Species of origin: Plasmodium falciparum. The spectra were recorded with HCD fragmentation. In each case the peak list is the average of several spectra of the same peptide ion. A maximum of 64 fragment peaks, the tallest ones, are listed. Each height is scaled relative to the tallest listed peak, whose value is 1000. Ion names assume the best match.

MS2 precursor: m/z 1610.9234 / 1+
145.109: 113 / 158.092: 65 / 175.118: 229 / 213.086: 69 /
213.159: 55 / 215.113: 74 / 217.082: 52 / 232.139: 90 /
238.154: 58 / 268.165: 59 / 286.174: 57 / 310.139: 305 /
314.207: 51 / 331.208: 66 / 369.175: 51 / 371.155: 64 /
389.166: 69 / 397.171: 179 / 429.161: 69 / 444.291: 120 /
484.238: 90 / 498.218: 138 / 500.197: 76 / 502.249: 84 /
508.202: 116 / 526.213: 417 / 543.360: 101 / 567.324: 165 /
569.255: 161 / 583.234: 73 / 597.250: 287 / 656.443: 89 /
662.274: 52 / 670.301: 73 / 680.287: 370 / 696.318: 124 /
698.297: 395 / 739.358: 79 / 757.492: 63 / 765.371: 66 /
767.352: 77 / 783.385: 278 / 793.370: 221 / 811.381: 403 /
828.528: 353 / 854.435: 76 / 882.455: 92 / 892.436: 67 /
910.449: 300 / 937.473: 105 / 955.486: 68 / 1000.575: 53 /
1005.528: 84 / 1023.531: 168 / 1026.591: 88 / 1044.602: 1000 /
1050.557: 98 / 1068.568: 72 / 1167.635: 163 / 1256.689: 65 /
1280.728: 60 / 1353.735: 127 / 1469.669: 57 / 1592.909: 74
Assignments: 175.12 = y1 +R; 232.14 = y2 +G; 331.21 = y3 +V; 444.29 = y4 +L; 543.36 = y5 +V; 656.44 = y6 +L; 757.49 = y7 +T; 828.53 = y8 +A; 1044.60 = y10 +SE; 1256.69 = y12 +PD; 1353.74 = y13 +P; 567.32 = b4; 854.44 = b7 +SEA; 955.49 = b8 +T; 1068.57 = b9 +L; 1167.64 = b10 +V; 1280.73 = b11 +L; 1026.59 = y10-H2O; 937.47 = b8-H2O; 1050.56 = b9-H2O; 1592.91 = p-H2O; 268.17 = internal-ATL-H2O; 286.17 = internal-ATL; 310.14 = internal-PPD; 314.21 = internal-TLV; 389.17 = internal-SEAT; 397.17 = internal-PPDS; 429.16 = internal-PDSE; 500.20 = internal-PDSEA; 526.21 = internal-PPDSE; 597.25 = internal-PPDSEA; 145.11 = whole tag
Best candidate: (+144.10)-IPPDSEATLVLVGR
Confidence: 0.99
Modified residues: an iTRAQ 4-plex tag on the N-terminus | Monoisotopic mass: 1609.9161 Da | Matched intensity: 55%